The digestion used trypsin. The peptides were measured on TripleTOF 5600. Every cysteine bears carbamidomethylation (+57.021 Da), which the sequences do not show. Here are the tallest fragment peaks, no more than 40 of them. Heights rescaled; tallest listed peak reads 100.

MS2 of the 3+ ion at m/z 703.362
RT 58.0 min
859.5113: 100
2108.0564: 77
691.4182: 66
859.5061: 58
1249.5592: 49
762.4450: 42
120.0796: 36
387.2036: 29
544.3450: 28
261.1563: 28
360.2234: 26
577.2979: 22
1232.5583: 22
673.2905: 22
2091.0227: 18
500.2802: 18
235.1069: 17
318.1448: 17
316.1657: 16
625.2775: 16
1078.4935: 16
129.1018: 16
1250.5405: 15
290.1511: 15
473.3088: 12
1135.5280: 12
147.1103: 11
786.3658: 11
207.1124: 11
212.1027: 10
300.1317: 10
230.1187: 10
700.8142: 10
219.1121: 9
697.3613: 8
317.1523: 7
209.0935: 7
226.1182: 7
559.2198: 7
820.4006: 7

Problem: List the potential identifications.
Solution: FSTQIKDEEGNPAFAIVNK (almost certain)

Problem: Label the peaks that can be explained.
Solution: 120.0796 -> Imm-F, 129.1018 -> y1-18, 147.1103 -> y1, 207.1124 -> a2, 212.1027 -> int NP, 219.1121 -> int AF, 235.1069 -> b2, 261.1563 -> y2, 290.1511 -> int AFA, 316.1657 -> int PAF, 318.1448 -> b3-18, 360.2234 -> y3, 387.2036 -> int PAFA, 473.3088 -> y4, 544.3450 -> y5, 577.2979 -> b5, 625.2775 -> b11^2, 691.4182 -> y6, 697.3613 -> precursor-18^3, 700.8142 -> b13-17^2, 762.4450 -> y7, 859.5061 -> y8, 1078.4935 -> b9, 1135.5280 -> b10, 1232.5583 -> b11-17, 1249.5592 -> b11, 2108.0564 -> precursor

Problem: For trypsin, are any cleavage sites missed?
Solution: The missed-cleavage count is 1, with no cut after K6.